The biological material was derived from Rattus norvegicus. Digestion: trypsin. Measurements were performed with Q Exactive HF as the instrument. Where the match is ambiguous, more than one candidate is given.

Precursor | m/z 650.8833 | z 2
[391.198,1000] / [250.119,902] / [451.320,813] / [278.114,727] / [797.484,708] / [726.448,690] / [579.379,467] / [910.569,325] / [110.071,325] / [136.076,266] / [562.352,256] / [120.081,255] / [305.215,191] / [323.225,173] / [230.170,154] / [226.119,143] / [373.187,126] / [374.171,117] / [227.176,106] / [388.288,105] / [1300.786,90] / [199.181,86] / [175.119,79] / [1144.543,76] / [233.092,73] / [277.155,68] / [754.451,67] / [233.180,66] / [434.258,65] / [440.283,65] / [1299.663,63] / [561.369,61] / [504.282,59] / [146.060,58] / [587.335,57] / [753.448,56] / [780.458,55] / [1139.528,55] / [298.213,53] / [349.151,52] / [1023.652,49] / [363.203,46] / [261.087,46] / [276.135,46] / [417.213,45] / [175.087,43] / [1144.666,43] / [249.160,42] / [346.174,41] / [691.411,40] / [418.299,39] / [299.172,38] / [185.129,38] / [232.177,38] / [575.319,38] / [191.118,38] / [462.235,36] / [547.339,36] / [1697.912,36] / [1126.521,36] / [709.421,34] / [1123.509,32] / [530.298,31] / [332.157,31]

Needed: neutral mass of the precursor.
The value is 1299.752 Da, the product of (m/z − 1.00728) and 2.

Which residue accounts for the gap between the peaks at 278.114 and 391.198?
The gap amounts to 113.084; the matching residue is leucine or isoleucine (L/I) at residue mass 113.084.

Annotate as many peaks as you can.
y1 451.320; y2 579.379; y3 726.448; y4 797.484; y5 910.569; y6 1023.652; b2 278.114; b3 391.198; b4 504.282; b5 575.319; y2-H2O 561.369; y2-NH3 562.352; y3-NH3 709.421; y4-NH3 780.458; b2-NH3 261.087; b3-H2O 373.187; b3-NH3 374.171; a2 250.119; a3 363.203; LA internal 185.129; LL-CO internal 199.181; LL internal 227.176; YL-CO internal 249.160; FQ internal 276.135; YL internal 277.155; LLA internal 298.213; imm F 120.081; imm Y 136.076; intact tag 305.215

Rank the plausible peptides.
NYLLAFQK(+304.21) - 99%

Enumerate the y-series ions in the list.
y1, y2, y3, y4, y5 and y6.

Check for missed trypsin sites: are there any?
It has none.

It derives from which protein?
WD repeat and FYVE domain-containing protein 3 (Wdfy3, A0A8I6A7K7), residues 2639 to 2646; it is shared, with other genes numbering 1.